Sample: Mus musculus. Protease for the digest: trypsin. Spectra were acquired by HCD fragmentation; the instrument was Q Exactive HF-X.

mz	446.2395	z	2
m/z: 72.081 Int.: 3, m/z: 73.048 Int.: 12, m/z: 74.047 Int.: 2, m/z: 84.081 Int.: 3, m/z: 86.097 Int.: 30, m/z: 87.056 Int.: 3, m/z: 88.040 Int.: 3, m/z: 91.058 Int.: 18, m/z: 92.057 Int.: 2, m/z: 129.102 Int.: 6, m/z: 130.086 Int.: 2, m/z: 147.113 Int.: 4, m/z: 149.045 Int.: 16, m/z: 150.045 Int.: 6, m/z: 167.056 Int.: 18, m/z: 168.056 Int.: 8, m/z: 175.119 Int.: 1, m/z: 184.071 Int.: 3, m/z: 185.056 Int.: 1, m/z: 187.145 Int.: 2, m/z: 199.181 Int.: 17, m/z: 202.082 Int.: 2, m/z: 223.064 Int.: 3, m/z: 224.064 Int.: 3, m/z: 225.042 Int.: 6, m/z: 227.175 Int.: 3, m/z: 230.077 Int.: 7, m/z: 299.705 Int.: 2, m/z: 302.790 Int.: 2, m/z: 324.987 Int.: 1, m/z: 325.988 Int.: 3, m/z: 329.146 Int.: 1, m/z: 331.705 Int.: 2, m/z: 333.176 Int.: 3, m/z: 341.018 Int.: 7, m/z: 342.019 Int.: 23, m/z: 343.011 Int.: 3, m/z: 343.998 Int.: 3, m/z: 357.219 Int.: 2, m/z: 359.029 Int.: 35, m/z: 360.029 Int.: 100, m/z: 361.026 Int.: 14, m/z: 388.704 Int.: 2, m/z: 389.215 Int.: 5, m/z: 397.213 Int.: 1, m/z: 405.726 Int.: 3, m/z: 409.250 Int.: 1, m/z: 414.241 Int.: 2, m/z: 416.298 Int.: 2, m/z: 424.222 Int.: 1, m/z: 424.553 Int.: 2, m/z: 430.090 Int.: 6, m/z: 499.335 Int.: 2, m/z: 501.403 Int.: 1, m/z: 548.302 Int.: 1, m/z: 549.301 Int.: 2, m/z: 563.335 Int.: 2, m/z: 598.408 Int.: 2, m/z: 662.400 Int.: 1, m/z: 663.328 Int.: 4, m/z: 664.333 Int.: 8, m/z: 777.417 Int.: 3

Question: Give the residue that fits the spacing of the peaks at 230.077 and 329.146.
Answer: The observed gap, 99.069, agrees with the residue mass of valine (V), 99.068.

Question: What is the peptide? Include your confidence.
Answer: NDVM[Oxidation]IRK, probability 0.99

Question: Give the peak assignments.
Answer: imm(L/I) (86.097); b2 (230.077); y1-H2O (129.102); y6^2 (389.215); y1 (147.113); imm(V) (72.081); imm(D) (88.040); imm(K-NH3) (84.081); a1 (87.056); y6 (777.417); a2 (202.082); parent-CH4SO^2 (414.241); y4-CH4SO (499.335); y5^2 (331.705); y3 (416.298); y4 (563.335); y1-NH3 (130.086); y5-CH4SO (598.408); y6-CH4SO^2 (357.219); y5-CH4SO^2 (299.705); y5 (662.400); b3 (329.146)